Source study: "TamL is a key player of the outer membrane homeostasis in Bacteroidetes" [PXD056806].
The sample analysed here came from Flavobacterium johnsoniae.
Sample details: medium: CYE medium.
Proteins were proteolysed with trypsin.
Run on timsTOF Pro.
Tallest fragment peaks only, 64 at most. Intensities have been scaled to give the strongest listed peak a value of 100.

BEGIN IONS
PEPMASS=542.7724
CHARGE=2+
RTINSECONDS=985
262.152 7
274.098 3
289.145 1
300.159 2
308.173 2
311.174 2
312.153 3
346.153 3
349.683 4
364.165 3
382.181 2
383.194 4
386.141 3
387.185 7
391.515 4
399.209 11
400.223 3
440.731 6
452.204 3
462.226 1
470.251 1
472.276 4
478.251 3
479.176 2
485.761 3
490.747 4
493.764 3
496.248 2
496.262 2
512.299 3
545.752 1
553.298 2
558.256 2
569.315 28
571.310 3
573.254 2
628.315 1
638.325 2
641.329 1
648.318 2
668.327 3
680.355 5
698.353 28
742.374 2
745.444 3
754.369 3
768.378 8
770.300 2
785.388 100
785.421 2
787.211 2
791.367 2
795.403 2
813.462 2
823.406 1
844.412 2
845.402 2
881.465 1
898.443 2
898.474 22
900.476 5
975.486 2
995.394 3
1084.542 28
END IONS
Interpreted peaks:
262.152 y2
399.209 y3
512.299 y4
569.315 y5
698.353 y6
349.683 y6++
785.388 y7
898.474 y8
300.159 b3
387.185 b4
573.254 b6
823.406 b8
382.181 y3-NH3
680.355 y6-H2O
768.378 y7-NH3
440.731 y8-H2O++
668.327 b7-H2O
795.403 a8
1084.542 p
308.173 internal GIH
Rank 1: DAISEGIHSR [secure, 99%]
Calculated mass: 1083.5309 Da; Share of listed intensity explained: 72%; Bond coverage: 7 of 9; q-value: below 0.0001; Source protein: Cobalt-zinc-cadmium resistance protein CzcA (SAMN05444388_10749, A0A1M5QJB6); Organism: Flavobacterium johnsoniae; Measured neutral mass: 1083.530 Da